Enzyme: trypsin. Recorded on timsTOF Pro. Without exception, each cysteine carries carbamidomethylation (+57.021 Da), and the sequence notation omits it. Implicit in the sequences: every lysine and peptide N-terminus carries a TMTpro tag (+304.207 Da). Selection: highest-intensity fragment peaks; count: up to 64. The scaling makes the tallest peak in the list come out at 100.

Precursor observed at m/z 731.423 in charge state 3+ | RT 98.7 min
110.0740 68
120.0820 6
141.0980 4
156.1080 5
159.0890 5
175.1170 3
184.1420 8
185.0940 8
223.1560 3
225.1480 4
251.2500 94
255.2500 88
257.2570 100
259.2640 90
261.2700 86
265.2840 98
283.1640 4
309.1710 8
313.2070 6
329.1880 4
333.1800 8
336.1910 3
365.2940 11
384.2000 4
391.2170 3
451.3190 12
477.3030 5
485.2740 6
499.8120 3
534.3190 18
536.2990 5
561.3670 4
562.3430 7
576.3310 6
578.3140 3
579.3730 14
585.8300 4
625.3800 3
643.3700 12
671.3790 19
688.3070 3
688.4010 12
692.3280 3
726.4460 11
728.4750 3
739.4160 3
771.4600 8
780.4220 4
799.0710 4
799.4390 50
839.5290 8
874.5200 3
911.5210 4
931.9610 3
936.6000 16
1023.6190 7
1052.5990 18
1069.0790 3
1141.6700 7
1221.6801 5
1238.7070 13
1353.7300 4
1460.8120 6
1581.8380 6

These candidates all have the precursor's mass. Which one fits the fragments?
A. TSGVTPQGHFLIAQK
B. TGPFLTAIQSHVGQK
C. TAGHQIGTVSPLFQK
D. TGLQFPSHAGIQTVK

Answer: C

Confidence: very high
Ions assigned: 110.0740 (immonium H); 120.0820 (immonium F); 336.1910 (b4(2+)); 391.2170 (b5-18(2+)); 451.3190 (y1); 477.3030 (b2); 485.2740 (b7(2+)); 534.3190 (b3); 561.3670 (y2-18); 562.3430 (y2-17); 576.3310 (b9-18(2+)); 579.3730 (y2); 671.3790 (b4); 726.4460 (y3); 799.4390 (b5); 839.5290 (y4); 936.6000 (y5); 1023.6190 (y6); 1052.5990 (b8-18); 1353.7300 (b11)